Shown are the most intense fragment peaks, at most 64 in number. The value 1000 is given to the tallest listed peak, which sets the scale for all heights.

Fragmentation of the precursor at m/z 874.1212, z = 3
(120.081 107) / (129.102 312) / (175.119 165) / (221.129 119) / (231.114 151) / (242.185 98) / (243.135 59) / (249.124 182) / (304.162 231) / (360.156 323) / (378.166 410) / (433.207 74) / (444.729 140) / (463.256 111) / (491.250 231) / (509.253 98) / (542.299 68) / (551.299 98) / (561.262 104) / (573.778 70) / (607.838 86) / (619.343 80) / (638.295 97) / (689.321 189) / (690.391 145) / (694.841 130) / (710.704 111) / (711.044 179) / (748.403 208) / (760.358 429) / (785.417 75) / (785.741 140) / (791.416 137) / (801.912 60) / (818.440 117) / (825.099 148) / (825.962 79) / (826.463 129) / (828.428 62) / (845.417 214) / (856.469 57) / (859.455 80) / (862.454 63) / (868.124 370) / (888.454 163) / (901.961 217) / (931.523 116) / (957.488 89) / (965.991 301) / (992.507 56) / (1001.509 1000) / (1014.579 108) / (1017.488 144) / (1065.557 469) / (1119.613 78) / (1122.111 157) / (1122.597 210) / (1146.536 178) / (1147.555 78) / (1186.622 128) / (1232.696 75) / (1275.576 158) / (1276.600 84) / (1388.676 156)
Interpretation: FTELKAQLSTILEEEKAQQEER 99%
Chemical formula: C113H186N30O41
Theoretical neutral mass: 2619.3392 Da
Error: +1.0 ppm
Explained intensity: 83%
Cleavages seen: 21 of 21
Species: Homo sapiens
Ions assigned: 175.119 y1 +R, 304.162 y2 +E, 433.207 y3 +E, 561.262 y4 +Q, 689.321 y5 +Q, 760.358 y6 +A, 888.454 y7 +K, 444.729 y7 2+, 1017.488 y8 +E, 509.253 y8 2+, 1146.536 y9 +E, 573.778 y9 2+, 1275.576 y10 +E, 638.295 y10 2+, 1388.676 y11 +L, 694.841 y11 2+, 801.912 y13 2+ +TI, 845.417 y14 2+ +S, 901.961 y15 2+ +L, 965.991 y16 2+ +Q, 1001.509 y17 2+ +A, 1065.557 y18 2+ +K, 1122.111 y19 2+ +L, 748.403 y19 3+, 1186.622 y20 2+ +E, 791.416 y20 3+, 825.099 y21 3+ +T, 249.124 b2 +FT, 378.166 b3 +E, 491.250 b4 +L, 619.343 b5 +K, 690.391 b6 +A, 818.440 b7 +Q, 931.523 b8 +L, 1119.613 b10 +ST, 1232.696 b11 +I, 957.488 y16-NH3 2+, 992.507 y17-H2O 2+, 231.114 b2-H2O, 360.156 b3-H2O, 551.299 b10-H2O 2+, 607.838 b11-H2O 2+, 221.129 a2, 463.256 a4, 868.124 precursor-H2O 3+, 242.185 int. LK, 243.135 int. EL, 120.081 F immonium

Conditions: The biological source of the sample is Homo sapiens. The sample: material: cultured breast cancer cells. The peptides result from digestion with trypsin. Fragmentation mode: HCD.